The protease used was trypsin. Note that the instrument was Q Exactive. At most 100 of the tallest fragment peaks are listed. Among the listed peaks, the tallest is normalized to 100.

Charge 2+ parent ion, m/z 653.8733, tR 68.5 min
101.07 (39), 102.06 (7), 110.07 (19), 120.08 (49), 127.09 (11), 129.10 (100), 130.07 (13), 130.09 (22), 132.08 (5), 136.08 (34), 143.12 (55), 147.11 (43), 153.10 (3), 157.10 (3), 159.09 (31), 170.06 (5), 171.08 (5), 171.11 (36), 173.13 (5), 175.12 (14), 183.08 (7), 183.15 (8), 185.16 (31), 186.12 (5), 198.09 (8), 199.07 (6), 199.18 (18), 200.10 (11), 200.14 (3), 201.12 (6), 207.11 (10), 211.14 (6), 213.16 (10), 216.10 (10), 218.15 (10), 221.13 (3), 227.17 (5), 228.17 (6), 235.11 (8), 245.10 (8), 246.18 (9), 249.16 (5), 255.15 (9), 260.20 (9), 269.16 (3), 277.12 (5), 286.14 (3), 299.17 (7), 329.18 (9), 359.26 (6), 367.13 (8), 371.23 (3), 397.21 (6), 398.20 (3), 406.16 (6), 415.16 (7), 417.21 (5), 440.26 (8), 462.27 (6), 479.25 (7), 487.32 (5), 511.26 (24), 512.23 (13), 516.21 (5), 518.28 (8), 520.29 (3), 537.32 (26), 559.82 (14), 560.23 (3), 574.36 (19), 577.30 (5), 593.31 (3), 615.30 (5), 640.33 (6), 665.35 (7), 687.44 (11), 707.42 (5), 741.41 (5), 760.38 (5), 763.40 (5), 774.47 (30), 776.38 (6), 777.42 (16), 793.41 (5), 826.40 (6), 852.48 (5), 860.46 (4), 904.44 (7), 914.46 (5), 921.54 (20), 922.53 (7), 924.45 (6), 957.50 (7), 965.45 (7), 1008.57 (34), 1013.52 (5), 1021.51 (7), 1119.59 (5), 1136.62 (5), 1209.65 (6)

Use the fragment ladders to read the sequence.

The precursor sits at m/z 653.8733 with charge 2+, so the neutral mass is 1305.732 Da.

With water plus a proton (19.018) as the starting point, the y ladder from the C-terminus reads:
y1 147.11: +128.09 = K
y2 246.18: +99.07 = V
y3 359.26: +113.08 = L/I
y4 487.32: +128.06 = Q
y5 574.36: +87.04 = S
y6 687.44: +113.08 = L/I
y7 774.47: +87.03 = S
y8 921.54: +147.07 = F
y9 1008.57: +87.03 = S
y10 1136.62: +128.05 = Q
Final y -> MH+: 170.12 = a gap that could be A + V, or G + L/I

Start at 1.007 (a proton) and follow the b series from the N-terminus:
b2 171.11: +170.10 = a gap that could be A + V, or G + L/I
b3 299.17: +128.06 = Q

Putting the steps together: [170.10 Da]QSFSLSQLVK. This is not a full sequence. Leu and Ile weigh the same, so both are written L.

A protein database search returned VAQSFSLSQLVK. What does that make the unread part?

170.10 Da is VA, whose residues add up to 170.106.
Peptide mass: 1305.729 Da (calculated).

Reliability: almost certain
Assigned peaks:
- immonium Q, 101.07
- immonium F, 120.08
- y1-H2O, 129.10
- y1-NH3, 130.09
- a2, 143.12
- y1, 147.11
- b2-H2O, 153.10
- b2, 171.11
- y2-H2O, 228.17
- y2, 246.18
- b3, 299.17
- internal-LSQ, 329.18
- y3, 359.26
- y4, 487.32
- y10-H2O 2+, 559.82
- y5, 574.36
- y6, 687.44
- y7, 774.47
- y8, 921.54
- y9, 1008.57
- y10-NH3, 1119.59
- y10, 1136.62